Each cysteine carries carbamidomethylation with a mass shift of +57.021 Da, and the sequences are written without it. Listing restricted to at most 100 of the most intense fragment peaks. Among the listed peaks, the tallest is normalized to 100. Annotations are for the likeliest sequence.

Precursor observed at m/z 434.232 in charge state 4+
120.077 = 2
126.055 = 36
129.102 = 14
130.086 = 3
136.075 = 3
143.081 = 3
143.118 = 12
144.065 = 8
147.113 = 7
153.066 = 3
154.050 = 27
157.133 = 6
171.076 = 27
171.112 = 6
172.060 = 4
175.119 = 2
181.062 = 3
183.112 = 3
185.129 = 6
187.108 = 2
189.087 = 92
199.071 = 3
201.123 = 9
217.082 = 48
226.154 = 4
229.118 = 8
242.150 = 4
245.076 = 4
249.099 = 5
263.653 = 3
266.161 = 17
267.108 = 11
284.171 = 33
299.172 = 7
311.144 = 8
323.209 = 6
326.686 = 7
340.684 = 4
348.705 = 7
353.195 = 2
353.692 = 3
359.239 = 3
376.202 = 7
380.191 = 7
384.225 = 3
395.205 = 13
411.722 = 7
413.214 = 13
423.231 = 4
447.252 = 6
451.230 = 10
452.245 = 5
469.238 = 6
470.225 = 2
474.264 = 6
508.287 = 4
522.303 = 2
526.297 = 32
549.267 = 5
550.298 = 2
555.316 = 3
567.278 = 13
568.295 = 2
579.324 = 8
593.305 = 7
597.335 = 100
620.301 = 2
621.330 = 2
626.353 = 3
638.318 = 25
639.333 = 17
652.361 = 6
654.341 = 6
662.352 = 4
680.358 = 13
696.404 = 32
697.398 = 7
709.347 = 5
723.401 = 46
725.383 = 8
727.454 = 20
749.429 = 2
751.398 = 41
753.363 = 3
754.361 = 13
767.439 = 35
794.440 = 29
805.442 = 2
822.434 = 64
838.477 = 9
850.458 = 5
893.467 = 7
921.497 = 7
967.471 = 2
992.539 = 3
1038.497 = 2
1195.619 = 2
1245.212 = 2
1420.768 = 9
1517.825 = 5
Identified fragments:
mz,ion
147.113,y_1 +K
284.171,y_2 +H
413.214,y_3 +E
526.297,y_4 +L
263.653,y_4^2
597.335,y_5 +A
299.172,y_5^2
696.404,y_6 +V
348.705,y_6^2
767.439,y_7 +A
384.225,y_7^2
838.477,y_8 +A
1195.619,y_11 +EDL
1420.768,y_13 +PK
474.264,y_13^3
1517.825,y_14 +P
217.082,b_2 +SE
967.471,b_9
129.102,y_1-18
130.086,y_1-17
266.161,y_2-18
395.205,y_3-18
508.287,y_4-18
579.324,y_5-18
749.429,y_7-18
199.071,b_2-18
189.087,a_2
143.081,internal-AA
143.118,internal-AV-28
157.133,internal-LA-28
171.112,internal-AV
185.129,internal-LA
201.123,internal-DL-28
226.154,internal-PK
229.118,internal-DL
242.150,internal-AAV
245.076,internal-ED
249.099,internal-EH-18
267.108,internal-EH
323.209,internal-PPK
380.191,internal-LEH
451.230,internal-ALEH
470.225,internal-PKED
567.278,internal-PPKED
654.341,internal-PKEDLA
680.358,internal-PPKEDL
Top candidate: SEPPKEDLAAVALEHK (confidence 0.99)
Calculated mass: 1732.8996 Da; Explained intensity: 55%; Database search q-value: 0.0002; From protein: Branched-chain-amino-acid aminotransferase (SMACR_05595, A0A8S8ZEV9); Taxon: Sordaria macrospora; Neutral mass: 1732.899 Da

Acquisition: Sample from Sordaria macrospora. Recorded for this sample: strain: R19027 (wild type); genotype: wild type; genome: PRJNA391581; material: mycelium; time: 7 days; medium: BMM liquid medium; method: trypsin digestion, pH 8. enzyme=trypsin.